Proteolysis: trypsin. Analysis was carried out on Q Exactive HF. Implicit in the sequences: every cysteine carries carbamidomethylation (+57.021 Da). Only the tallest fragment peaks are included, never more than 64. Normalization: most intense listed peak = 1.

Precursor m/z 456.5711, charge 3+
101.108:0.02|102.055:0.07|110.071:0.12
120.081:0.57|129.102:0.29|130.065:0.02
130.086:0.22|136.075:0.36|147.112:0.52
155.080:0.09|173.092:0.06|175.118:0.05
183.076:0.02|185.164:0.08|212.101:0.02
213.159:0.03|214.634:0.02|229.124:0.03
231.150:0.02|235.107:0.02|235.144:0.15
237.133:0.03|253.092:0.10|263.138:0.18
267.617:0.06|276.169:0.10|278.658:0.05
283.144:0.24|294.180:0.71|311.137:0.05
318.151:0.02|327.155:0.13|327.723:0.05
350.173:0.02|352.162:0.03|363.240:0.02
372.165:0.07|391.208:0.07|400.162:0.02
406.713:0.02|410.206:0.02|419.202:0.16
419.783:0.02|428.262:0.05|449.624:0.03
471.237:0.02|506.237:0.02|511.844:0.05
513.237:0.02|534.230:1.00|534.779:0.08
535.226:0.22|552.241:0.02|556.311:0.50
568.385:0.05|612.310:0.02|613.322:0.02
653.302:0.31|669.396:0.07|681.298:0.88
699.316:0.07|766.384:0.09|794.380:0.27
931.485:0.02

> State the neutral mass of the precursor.
First m/z − 1.00728, then × 3: 1366.691 Da.

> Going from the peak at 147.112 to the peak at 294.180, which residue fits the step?
The observed gap, 147.068, agrees with the residue mass of phenylalanine (F), 147.068.

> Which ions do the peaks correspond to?
147.11 -> y1 +K, 294.18 -> y2 +F, 229.12 -> y3^2+ +Y, 556.31 -> y4 +V, 278.66 -> y4^2+, 669.40 -> y5 +L, 931.49 -> y7 +DF, 534.78 -> y8^2+ +H, 552.24 -> b5, 699.32 -> b6 +F, 129.10 -> y1-H2O, 130.09 -> y1-NH3, 276.17 -> y2-H2O, 183.08 -> b2-H2O, 419.20 -> b4-H2O, 534.23 -> b5-H2O, 267.62 -> b5-H2O^2+, 681.30 -> b6-H2O, 794.38 -> b7-H2O, 102.06 -> a1, 173.09 -> a2, 185.16 -> internal-LV-CO, 213.16 -> internal-LV, 235.14 -> internal-VY-CO, 237.13 -> internal-VH, 253.09 -> internal-HD, 263.14 -> internal-VY, 283.14 -> internal-YF-CO, 311.14 -> internal-YF, 352.16 -> internal-VHD, 400.16 -> internal-HDF, 410.21 -> internal-VYF, 101.11 -> Imm-K, 110.07 -> Imm-H, 120.08 -> Imm-F, 136.08 -> Imm-Y

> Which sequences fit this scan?
EAVHDFLVYFK [firm, 99%]

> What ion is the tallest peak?
Ion: b5-H2O. m/z: 534.230. Corresponds to the first 5 residues (EAVHD), charge 1+ after loss of water.

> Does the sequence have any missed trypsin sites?
None.

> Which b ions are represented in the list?
b5 and b6.

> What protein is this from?
Uncharacterized protein (100118531, A0A7M6UVR8), residues 77 to 87; the same sequence is also encoded elsewhere (other genes: 1).